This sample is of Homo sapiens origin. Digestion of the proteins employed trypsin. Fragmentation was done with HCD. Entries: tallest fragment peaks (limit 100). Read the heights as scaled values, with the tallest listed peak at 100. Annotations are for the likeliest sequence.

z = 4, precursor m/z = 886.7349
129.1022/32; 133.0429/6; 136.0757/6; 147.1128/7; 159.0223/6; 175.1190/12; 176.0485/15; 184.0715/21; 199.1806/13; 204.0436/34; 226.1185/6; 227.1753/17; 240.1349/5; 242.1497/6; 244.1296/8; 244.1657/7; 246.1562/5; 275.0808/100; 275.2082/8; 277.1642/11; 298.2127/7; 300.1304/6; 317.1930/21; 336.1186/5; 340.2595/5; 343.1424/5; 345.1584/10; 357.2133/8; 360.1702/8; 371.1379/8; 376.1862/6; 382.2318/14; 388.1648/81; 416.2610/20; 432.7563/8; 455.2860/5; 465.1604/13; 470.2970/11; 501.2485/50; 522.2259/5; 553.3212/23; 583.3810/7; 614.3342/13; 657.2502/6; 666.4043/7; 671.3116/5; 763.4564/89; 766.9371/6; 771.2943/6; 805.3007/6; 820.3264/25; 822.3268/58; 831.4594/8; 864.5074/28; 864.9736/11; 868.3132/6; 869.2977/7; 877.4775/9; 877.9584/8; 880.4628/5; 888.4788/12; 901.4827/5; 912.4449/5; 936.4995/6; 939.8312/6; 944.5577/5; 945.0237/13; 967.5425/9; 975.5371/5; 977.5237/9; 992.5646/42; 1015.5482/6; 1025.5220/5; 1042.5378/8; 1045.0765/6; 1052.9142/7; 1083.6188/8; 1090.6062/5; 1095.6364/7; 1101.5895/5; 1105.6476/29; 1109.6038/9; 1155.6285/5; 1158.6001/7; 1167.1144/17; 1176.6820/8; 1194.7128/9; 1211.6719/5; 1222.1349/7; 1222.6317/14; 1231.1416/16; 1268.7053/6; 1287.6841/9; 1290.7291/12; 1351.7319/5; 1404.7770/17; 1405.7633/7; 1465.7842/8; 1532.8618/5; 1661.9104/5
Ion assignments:
y1: 175.1190
y2: 246.1562
y3: 317.1930
y4: 416.2610
y5: 553.3212
y5++: 277.1642
y6: 666.4043
y7: 763.4564
y7++: 382.2318
y8: 864.5074
y8++: 432.7563
y9: 992.5646
y10: 1105.6476
y11: 1176.6820
y12: 1290.7291
y13: 1404.7770
y14: 1532.8618
y14++: 766.9371
y15: 1661.9104
y15++: 831.4594
y16++: 888.4788
y17++: 945.0237
y19++: 1045.0765
y20++: 1109.6038
y21++: 1167.1144
y22++: 1231.1416
y23++: 1287.6841
y24++: 1351.7319
y24+++: 901.4827
y25+++: 939.8312
y26++: 1465.7842
y26+++: 977.5237
y28+++: 1052.9142
y29+++: 1090.6062
b1: 204.0436
b2: 275.0808
b3: 388.1648
b4: 501.2485
b5: 614.3342
b9: 1083.6188
b10: 1211.6719
y9-NH3: 975.5371
y17-NH3++: 936.4995
y21-NH3++: 1158.6001
y22-H2O++: 1222.1349
y22-NH3++: 1222.6317
a1: 176.0485
a3: 360.1702
internal-LL-CO: 199.1806
internal-LL: 227.1753
internal-IQ: 242.1497
internal-DK: 244.1296
internal-ALL: 298.2127
internal-NNA: 300.1304
internal-LLI: 340.2595
internal-LDK: 357.2133
internal-LILD: 455.2860
internal-ILDK: 470.2970
immonium C(cam): 133.0429
ID: (carb)-C(cam)ALLILDKIQDESLINEKNNALQTPLHVAAR
Certainty: confident, 99%
Alternative assignments: none found
Modifications: carbamylation on the N-terminus and carbamidomethylation on C1
Theoretical neutral mass: 3542.8879 Da
Error: +6.4 ppm
Bonds covered: 29 of 30
Protein: Serine/threonine-protein phosphatase 6 regulatory ankyrin repeat subunit B (ANKRD44, Q8N8A2)
Position in protein: 921-951
Species: Homo sapiens
Order not fixed by the main ion series: S13-L14